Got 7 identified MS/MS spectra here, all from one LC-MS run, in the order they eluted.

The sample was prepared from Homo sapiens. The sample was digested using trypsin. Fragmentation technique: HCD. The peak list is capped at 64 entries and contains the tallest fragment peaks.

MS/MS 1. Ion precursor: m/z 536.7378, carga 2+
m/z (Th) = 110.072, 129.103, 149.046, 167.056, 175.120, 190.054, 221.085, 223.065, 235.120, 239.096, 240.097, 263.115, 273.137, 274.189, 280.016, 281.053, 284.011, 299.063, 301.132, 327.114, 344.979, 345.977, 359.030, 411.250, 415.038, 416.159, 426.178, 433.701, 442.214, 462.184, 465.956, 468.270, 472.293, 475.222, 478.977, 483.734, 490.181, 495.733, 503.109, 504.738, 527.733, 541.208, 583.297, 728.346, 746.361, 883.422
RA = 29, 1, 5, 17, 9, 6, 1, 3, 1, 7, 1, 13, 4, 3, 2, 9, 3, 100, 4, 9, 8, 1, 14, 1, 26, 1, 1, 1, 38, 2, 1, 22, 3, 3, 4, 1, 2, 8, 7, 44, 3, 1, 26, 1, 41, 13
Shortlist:
1. (+42.01)-M(+15.99)HYDGHVR	99%
Explained peaks:
* 110.072 = imm H
* 175.120 = y1
* 190.054 = b1
* 263.115 = b2-CH4SO
* 273.137 = int. HY-CO
* 274.189 = y2
* 301.132 = int. HY
* 327.114 = b2
* 411.250 = y3
* 416.159 = int. HYD
* 426.178 = b3-CH4SO
* 433.701 = y7-NH3^2
* 442.214 = y7^2
* 462.184 = a3
* 468.270 = y4
* 490.181 = b3
* 504.738 = parent-CH4SO^2
* 527.733 = parent-H2O^2
* 541.208 = b4-CH4SO
* 583.297 = y5
* 728.346 = y6-H2O
* 746.361 = y6
* 883.422 = y7

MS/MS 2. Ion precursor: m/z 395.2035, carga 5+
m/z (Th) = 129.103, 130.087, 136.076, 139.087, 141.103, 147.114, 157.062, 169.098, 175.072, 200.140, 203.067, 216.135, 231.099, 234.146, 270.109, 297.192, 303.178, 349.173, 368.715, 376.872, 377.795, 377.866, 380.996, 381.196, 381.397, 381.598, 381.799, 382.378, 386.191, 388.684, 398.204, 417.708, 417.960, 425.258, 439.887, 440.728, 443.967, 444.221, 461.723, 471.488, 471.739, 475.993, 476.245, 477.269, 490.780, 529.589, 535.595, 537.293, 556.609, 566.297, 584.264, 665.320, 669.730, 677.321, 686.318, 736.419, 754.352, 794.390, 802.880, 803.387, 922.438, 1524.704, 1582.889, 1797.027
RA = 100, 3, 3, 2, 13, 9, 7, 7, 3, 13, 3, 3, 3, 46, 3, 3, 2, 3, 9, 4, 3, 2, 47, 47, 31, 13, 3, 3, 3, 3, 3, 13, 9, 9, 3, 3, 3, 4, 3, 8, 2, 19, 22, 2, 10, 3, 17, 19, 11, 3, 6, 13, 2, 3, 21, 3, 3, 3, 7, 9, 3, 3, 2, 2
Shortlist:
1. APAKPGDEGKVEQGMKDSK	99%
Explained peaks:
* 129.103 = y1-H2O
* 130.087 = y1-NH3
* 141.103 = a2
* 147.114 = y1
* 169.098 = b2
* 216.135 = y2-H2O
* 234.146 = y2
* 270.109 = int. PGD
* 297.192 = int. PAK
* 349.173 = y3
* 380.996 = y18^5
* 381.196 = y18^5 13C
* 381.397 = y18^5 13C2
* 381.598 = y18^5 13C3
* 388.684 = y7-NH3^2
* 398.204 = int. KPGD
* 461.723 = y8^2
* 476.245 = b10^2
* 477.269 = y4
* 535.595 = y15^3
* 566.297 = y10-H2O^2
* 665.320 = y6
* 754.352 = y14^2
* 802.880 = y15^2
* 803.387 = y15^2 13C
* 922.438 = y8

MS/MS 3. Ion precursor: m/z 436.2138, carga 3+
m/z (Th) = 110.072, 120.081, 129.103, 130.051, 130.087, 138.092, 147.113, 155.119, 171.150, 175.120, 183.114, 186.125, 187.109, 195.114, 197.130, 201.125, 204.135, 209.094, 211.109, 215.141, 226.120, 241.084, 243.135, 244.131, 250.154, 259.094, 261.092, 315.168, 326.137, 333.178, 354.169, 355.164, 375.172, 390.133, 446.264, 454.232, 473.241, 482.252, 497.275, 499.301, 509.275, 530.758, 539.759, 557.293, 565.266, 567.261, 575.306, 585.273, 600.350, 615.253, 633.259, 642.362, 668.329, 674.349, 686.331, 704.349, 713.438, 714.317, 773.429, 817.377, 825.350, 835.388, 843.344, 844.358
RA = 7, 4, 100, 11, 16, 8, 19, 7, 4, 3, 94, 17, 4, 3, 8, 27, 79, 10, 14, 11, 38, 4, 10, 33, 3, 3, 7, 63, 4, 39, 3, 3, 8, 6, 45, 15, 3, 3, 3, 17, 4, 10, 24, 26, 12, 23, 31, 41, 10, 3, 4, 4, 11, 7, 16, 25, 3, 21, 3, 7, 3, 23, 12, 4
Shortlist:
1. EVDKMEQ(+0.98)LEGK	99%
Explained peaks:
* 129.103 = y1-H2O
* 130.087 = y1-NH3
* 147.113 = y1
* 186.125 = y2-H2O
* 187.109 = y2-NH3
* 201.125 = a2
* 204.135 = y2
* 211.109 = b2-H2O
* 215.141 = int. Q(+0.98)L-CO
* 241.084 = int. EQ(+0.98)-H2O
* 243.135 = int. Q(+0.98)L
* 244.131 = int. DK
* 259.094 = int. EQ(+0.98)
* 261.092 = int. ME
* 315.168 = y3-H2O
* 326.137 = b3-H2O
* 333.178 = y3
* 375.172 = int. DKM
* 390.133 = int. MEQ(+0.98)
* 446.264 = y4
* 454.232 = b4-H2O
* 473.241 = y8-H2O^2
* 530.758 = y9-H2O^2
* 539.759 = y9^2
* 557.293 = y5-H2O
* 575.306 = y5
* 585.273 = b5-H2O
* 704.349 = y6
* 714.317 = b6-H2O
* 817.377 = y7-H2O
* 835.388 = y7

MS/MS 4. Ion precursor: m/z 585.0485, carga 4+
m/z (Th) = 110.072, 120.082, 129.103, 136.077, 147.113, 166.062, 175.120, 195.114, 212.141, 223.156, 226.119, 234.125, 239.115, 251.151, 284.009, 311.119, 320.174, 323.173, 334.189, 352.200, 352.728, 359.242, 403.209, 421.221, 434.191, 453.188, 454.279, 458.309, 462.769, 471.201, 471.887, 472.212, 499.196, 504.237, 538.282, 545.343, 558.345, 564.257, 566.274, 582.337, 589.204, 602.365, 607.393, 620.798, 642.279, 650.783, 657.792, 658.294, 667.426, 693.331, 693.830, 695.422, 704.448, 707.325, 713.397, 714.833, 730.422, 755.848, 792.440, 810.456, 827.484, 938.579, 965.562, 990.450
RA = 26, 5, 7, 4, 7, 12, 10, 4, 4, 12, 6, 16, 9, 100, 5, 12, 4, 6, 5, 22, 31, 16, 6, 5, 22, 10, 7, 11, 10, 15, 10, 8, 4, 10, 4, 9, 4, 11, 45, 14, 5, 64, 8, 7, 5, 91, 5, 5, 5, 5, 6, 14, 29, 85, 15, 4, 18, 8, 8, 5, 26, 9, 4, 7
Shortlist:
1. (+42.01)-MHYDGHVRFDLPPQGSVLAR	99%
Explained peaks:
* 110.072 = imm H
* 120.082 = imm F
* 136.077 = imm Y
* 175.120 = y1
* 195.114 = int. PP
* 226.119 = int. PQ
* 311.119 = b2
* 323.173 = int. PPQ
* 359.242 = y3
* 434.191 = b10^3
* 458.309 = y4
* 462.769 = y9^2
* 471.887 = b11^3
* 504.237 = b12^3
* 545.343 = y5
* 589.204 = b4
* 602.365 = y6
* 650.783 = b10^2
* 707.325 = b11^2
* 713.397 = y7-NH3
* 730.422 = y7
* 755.848 = b12^2
* 810.456 = y8-NH3
* 827.484 = y8

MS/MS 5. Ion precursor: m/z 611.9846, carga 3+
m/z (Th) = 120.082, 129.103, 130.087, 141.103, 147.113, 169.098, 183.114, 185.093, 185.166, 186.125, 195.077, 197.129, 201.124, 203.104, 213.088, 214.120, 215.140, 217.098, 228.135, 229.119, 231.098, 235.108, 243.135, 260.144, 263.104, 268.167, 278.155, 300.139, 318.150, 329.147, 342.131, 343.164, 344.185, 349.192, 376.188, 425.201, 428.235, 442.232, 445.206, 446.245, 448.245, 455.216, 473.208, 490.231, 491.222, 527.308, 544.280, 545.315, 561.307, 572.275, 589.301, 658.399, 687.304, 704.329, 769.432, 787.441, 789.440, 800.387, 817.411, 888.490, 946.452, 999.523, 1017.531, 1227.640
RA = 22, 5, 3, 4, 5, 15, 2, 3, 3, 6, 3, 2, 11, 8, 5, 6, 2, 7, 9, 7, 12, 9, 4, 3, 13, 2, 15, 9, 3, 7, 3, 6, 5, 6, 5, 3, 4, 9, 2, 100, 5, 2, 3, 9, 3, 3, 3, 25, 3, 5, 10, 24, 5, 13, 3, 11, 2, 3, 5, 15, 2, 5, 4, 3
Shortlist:
1. FDLNVDIETEIVPAMK	99%
Explained peaks:
* 120.082 = imm F
* 129.103 = y1-H2O
* 130.087 = y1-NH3
* 141.103 = int. PA-CO
* 147.113 = y1
* 169.098 = int. PA
* 186.125 = int. NV-CO
* 197.129 = int. VP
* 201.124 = int. DL-CO
* 203.104 = int. ET-CO
* 213.088 = int. ET-H2O
* 214.120 = int. NV
* 215.140 = int. IE-CO
* 228.135 = int. LN
* 229.119 = int. DL
* 231.098 = int. ET
* 235.108 = a2
* 243.135 = int. IE
* 260.144 = y2-H2O
* 263.104 = b2
* 268.167 = int. VPA
* 278.155 = y2
* 300.139 = int. PAM
* 329.147 = int. NVD
* 343.164 = int. DLN
* 344.185 = int. IET
* 349.192 = y3
* 376.188 = b3
* 428.235 = y4-H2O
* 442.232 = int. DLNV
* 446.245 = y4
* 473.208 = b4-NH3
* 490.231 = b4
* 545.315 = y5
* 561.307 = a5
* 572.275 = b5-NH3
* 589.301 = b5
* 658.399 = y6
* 687.304 = b6-NH3
* 704.329 = b6
* 769.432 = y7-H2O
* 787.441 = y7
* 800.387 = b7-NH3
* 817.411 = b7
* 888.490 = y8
* 946.452 = b8
* 999.523 = y9-H2O
* 1017.531 = y9
* 1227.640 = y11-H2O

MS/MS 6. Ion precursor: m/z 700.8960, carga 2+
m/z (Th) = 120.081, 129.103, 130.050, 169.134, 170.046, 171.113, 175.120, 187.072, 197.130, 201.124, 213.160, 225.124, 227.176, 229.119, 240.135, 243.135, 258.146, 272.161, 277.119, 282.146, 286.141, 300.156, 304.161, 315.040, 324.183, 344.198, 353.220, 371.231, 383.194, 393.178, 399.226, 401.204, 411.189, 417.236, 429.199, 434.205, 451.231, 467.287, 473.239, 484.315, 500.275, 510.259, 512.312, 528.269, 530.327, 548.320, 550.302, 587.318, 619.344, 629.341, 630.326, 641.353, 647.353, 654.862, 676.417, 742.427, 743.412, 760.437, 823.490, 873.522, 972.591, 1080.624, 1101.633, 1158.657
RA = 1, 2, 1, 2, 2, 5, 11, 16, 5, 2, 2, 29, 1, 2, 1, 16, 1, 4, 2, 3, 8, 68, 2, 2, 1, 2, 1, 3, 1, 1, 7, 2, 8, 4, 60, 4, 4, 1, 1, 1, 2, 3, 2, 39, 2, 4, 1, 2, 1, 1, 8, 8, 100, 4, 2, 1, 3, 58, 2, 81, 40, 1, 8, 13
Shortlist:
1. (+42.01)-SLGEVLLPVFER	99%
Explained peaks:
* 120.081 = imm F
* 130.050 = b1
* 169.134 = int. PV-CO
* 171.113 = int. LG
* 175.120 = y1
* 187.072 = int. GE
* 197.130 = int. PV
* 201.124 = int. EV-CO
* 213.160 = int. VL
* 225.124 = b2-H2O
* 227.176 = int. LL
* 229.119 = int. EV
* 243.135 = b2
* 272.161 = a3
* 277.119 = int. FE
* 282.146 = b3-H2O
* 286.141 = int. GEV
* 300.156 = b3
* 304.161 = y2
* 344.198 = int. PVF
* 399.226 = int. LGEV
* 401.204 = a4
* 411.189 = b4-H2O
* 429.199 = b4
* 434.205 = y3-NH3
* 451.231 = y3
* 473.239 = int. PVFE
* 500.275 = a5
* 510.259 = b5-H2O
* 528.269 = b5
* 550.302 = y4
* 629.341 = y5-H2O
* 630.326 = y5-NH3
* 641.353 = b6
* 647.353 = y5
* 742.427 = y6-H2O
* 743.412 = y6-NH3
* 760.437 = y6
* 873.522 = y7
* 972.591 = y8
* 1101.633 = y9
* 1158.657 = y10

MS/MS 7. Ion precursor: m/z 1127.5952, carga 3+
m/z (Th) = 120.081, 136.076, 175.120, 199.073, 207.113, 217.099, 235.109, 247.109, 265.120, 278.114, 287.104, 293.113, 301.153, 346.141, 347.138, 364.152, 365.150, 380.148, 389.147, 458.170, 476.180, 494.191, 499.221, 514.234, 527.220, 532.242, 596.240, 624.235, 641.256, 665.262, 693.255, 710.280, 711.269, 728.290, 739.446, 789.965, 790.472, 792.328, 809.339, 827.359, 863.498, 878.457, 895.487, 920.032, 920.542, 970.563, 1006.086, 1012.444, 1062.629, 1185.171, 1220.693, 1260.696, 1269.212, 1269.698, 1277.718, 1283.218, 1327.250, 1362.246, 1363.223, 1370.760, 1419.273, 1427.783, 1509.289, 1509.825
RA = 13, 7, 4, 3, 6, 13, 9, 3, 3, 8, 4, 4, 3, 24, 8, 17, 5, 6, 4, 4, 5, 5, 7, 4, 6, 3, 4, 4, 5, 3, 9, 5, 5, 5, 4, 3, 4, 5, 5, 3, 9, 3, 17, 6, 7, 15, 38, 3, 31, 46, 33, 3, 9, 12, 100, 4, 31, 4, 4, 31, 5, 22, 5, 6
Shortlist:
1. FSEYNSVNANMIATLFTSLLLRPPPNLMAR	99%
Explained peaks:
* 120.081 = imm F
* 136.076 = imm Y
* 175.120 = y1
* 207.113 = a2
* 217.099 = b2-H2O
* 235.109 = b2
* 265.120 = int. EY-CO
* 278.114 = int. YN
* 293.113 = int. EY
* 301.153 = int. NSV
* 346.141 = b3-H2O
* 347.138 = int. YNS-H2O
* 364.152 = b3
* 365.150 = int. YNS
* 380.148 = int. SEY
* 494.191 = int. SEYN
* 499.221 = a4
* 527.220 = b4
* 624.235 = b5-NH3
* 641.256 = b5
* 710.280 = b6-H2O
* 711.269 = b6-NH3
* 728.290 = b6
* 739.446 = y13^2
* 789.965 = y14^2
* 790.472 = y14^2 13C
* 809.339 = b7-H2O
* 827.359 = b7
* 863.498 = y15^2
* 878.457 = y8-NH3
* 895.487 = y8
* 920.032 = y16^2
* 920.542 = y16^2 13C
* 970.563 = y17^2
* 1006.086 = y18^2
* 1012.444 = b9
* 1062.629 = y19^2
* 1185.171 = y21^2
* 1220.693 = y22^2
* 1269.212 = y23-NH3^2
* 1277.718 = y23^2
* 1327.250 = y24^2
* 1362.246 = y25-NH3^2
* 1370.760 = y25^2
* 1419.273 = y26-NH3^2
* 1427.783 = y26^2